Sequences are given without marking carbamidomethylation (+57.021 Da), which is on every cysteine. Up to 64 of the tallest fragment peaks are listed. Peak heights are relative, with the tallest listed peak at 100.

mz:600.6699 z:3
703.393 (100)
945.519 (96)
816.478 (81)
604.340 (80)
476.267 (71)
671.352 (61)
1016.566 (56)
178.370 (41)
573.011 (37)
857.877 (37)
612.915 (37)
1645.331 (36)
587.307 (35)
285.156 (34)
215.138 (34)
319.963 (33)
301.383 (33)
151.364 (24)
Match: VNALLCLAELVQTLDK
Est. probability: 99%
Other contenders: nothing close
Molecular formula: C79H138N20O25S
Precursor mass error: +0.9 ppm
Explained intensity: 70%
Bonds covered: 8 of 15
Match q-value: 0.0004
Stretches of unproven order: V1-A3, L4-C6, T13-K16
Fragment assignments: 703.393 [y6] | 945.519 [y8] | 816.478 [y7] | 604.340 [y5] | 476.267 [y4] | 671.352 [b6] | 1016.566 [y9] | 587.307 [y5-NH3] | 285.156 [b3] | 215.138 [internal TL]

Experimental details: The sample was taken from Arabidopsis thaliana. The peptides come from proteins digested with trypsin.